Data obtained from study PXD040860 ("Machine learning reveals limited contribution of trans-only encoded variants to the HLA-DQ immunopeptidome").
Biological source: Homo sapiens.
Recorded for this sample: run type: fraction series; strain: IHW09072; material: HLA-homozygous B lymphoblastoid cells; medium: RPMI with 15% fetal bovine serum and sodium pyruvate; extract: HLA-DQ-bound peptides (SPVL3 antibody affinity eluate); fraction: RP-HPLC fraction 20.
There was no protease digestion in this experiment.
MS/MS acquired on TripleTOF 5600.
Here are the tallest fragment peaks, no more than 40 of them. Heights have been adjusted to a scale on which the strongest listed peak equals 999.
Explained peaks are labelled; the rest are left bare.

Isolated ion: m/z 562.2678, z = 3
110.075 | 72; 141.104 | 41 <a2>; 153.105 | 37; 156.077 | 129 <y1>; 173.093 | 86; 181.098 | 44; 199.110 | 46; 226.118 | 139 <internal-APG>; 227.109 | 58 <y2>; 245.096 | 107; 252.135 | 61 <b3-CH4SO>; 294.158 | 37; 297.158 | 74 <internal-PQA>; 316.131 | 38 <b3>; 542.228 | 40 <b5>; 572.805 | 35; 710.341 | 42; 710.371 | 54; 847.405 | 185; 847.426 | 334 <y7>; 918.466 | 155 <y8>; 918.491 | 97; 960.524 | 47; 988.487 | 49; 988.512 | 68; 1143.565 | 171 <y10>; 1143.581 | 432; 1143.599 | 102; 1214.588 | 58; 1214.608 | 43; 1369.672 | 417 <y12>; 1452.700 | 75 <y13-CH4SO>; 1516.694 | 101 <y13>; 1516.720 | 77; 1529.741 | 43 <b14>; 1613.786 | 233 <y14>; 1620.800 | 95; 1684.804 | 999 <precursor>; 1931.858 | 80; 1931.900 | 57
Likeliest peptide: APM[Oxidation]PEPQAPGRYFAH
How sure: 98%
Lower-ranked matches: none in contention
Mods: oxidation on M3
Elemental formula: C76H109N21O21S
Calculated mass: 1683.7828 Da
Explained intensity: 61%
Precursor neutral mass: 1683.782 Da
Order taken from the database: P4-E5, P6-Q7, P9-F13